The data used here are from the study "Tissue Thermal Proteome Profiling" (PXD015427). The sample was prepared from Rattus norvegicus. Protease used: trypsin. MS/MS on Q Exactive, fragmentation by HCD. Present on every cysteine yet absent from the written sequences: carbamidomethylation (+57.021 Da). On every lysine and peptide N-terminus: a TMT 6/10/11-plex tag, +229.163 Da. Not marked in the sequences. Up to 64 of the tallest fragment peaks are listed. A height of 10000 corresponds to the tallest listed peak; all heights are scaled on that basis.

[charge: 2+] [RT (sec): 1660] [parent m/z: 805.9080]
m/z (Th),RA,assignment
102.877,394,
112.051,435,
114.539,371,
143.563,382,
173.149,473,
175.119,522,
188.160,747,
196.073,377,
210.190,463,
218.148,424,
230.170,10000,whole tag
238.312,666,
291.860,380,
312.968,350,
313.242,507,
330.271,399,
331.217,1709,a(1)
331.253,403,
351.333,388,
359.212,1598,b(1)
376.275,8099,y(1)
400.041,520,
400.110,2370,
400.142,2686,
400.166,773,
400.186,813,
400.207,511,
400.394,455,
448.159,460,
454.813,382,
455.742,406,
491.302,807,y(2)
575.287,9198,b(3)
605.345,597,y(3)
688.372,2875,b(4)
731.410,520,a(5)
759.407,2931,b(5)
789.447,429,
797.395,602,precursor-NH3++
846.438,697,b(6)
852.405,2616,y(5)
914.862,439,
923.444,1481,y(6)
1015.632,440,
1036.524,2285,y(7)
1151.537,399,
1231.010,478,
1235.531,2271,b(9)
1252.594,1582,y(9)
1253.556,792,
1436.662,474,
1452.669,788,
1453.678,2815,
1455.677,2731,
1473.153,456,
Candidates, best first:
- ETDLASCNDK - firm
Precursor error: -0.5 ppm; Matched intensity: 65%; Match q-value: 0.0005; Taxon: Rattus norvegicus; Observed mass: 1609.801 Da